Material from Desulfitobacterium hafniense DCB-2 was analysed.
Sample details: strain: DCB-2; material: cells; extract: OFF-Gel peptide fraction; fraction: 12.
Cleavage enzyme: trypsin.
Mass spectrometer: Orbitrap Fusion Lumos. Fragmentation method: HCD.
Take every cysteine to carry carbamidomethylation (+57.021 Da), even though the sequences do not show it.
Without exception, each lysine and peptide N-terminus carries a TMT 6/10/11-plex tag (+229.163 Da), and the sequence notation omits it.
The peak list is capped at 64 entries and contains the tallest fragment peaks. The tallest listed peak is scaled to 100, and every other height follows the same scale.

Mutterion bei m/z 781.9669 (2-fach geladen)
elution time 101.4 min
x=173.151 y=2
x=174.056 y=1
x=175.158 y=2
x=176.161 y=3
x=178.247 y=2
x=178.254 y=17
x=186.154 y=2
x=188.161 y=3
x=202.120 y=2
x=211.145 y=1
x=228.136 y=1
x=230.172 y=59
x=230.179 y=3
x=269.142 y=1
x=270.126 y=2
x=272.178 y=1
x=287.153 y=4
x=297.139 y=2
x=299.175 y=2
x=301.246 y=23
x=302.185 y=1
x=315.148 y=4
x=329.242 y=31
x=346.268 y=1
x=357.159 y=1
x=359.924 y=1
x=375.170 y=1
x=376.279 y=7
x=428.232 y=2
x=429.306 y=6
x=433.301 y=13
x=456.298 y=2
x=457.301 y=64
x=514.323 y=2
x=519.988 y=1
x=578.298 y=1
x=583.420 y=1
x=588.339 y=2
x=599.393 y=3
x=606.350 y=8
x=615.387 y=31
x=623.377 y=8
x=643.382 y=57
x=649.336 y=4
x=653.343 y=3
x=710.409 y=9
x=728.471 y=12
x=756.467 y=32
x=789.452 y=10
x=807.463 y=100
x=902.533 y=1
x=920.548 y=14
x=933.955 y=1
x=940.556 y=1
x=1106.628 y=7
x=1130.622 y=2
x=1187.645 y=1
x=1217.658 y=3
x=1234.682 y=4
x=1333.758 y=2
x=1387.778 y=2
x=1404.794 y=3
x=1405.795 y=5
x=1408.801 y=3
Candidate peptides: {"VQWIPSW[Trp->Kynurenin]GK": 0.90}
Mods: oxidation to kynurenine on W7
Elemental formula: C69[13C]8H117N15[15N]2O17
Precursor mass error: +10.9 ppm
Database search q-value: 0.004
Organism: Desulfitobacterium hafniense
Precursor neutral mass: 1561.919 Da
Annotation: y1 at 376.279, y2 at 433.301, y3 at 623.377, y4 at 710.409, y5 at 807.463, y6 at 920.548, y7 at 1106.628, y8 at 1234.682, b1 at 329.242, b2 at 457.301, b3 at 643.382, b4 at 756.467, b6 at 940.556, b7 at 1130.622, b8 at 1187.645, y3-NH3 at 606.350, y5-H2O at 789.452, y6-H2O at 902.533, y8-NH3 at 1217.658, a1 at 301.246, a2 at 429.306, a3 at 615.387, a4 at 728.471, IP internal at 211.145, QW-CO internal at 287.153, QW internal at 315.148, PSW[Trp->Kynurenin]-H2O internal at 357.159, PSW[Trp->Kynurenin] internal at 375.170, QWI internal at 428.232, intact tag at 230.172